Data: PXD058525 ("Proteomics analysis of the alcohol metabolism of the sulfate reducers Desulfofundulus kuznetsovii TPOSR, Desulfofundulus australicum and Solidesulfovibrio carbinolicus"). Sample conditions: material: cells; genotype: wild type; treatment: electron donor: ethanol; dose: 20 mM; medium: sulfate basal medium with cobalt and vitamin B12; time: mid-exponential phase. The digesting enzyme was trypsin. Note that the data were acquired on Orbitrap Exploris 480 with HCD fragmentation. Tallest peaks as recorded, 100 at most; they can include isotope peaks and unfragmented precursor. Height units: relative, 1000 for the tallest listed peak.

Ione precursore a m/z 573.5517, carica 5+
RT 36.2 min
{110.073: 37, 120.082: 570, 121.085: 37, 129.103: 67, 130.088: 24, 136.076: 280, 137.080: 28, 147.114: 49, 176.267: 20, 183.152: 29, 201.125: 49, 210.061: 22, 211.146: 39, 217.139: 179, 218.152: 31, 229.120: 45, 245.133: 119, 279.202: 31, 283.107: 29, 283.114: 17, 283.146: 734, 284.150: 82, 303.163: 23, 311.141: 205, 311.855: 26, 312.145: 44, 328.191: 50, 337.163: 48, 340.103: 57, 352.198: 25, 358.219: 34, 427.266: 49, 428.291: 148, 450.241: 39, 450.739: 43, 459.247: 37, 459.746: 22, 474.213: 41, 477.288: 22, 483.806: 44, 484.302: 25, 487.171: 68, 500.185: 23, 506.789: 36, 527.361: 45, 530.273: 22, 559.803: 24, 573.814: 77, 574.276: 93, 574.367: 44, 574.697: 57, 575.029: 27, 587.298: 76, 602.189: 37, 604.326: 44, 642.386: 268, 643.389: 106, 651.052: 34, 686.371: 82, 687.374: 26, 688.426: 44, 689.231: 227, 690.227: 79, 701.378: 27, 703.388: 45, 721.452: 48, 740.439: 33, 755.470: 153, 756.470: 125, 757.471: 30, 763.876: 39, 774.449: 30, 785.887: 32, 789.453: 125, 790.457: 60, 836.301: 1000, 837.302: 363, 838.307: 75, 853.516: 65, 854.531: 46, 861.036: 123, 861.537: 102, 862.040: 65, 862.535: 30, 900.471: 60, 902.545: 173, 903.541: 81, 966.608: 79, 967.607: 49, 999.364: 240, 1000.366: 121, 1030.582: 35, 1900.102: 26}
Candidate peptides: {"QAHPGLVVDLLPIKTKGDIILDVPLAK": 0.90}
PTMs: none
Chemical formula: C133H227N33O36
Calculated mass: 2862.6947 Da
Precursor mass error: +9.6 ppm
Share of listed intensity explained: 25%
Source protein: Porphobilinogen deaminase (hemC, A0A4P6HNC7)
Location: 28-54
Measured neutral mass: 2862.722 Da
What each peak is: 110.073 is H immonium; 129.103 is y1-H2O; 130.088 is y1-NH3; 147.114 is y1; 201.125 is y2-NH3; 218.152 is y2; 328.191 is internal-VDL; 337.163 is b3; 352.198 is b7++; 428.291 is y4; 450.241 is b9-H2O++; 450.739 is b9-NH3++; 459.247 is b9++; 459.746 is b9++ iso1; 474.213 is b5-NH3; 506.789 is b10-H2O++; 527.361 is y5; 587.298 is b6-NH3; 604.326 is b6; 642.386 is y6; 643.389 is y6 iso1; 686.371 is b7-NH3; 687.374 is b7-NH3 iso1; 703.388 is b7; 755.470 is y7; 756.470 is y7 iso1; 757.471 is y7 iso2; 861.036 is y16++; 861.537 is y16++ iso1; 862.040 is y16++ iso2; 862.535 is y16++ iso3; 900.471 is b9-NH3; 1030.582 is b10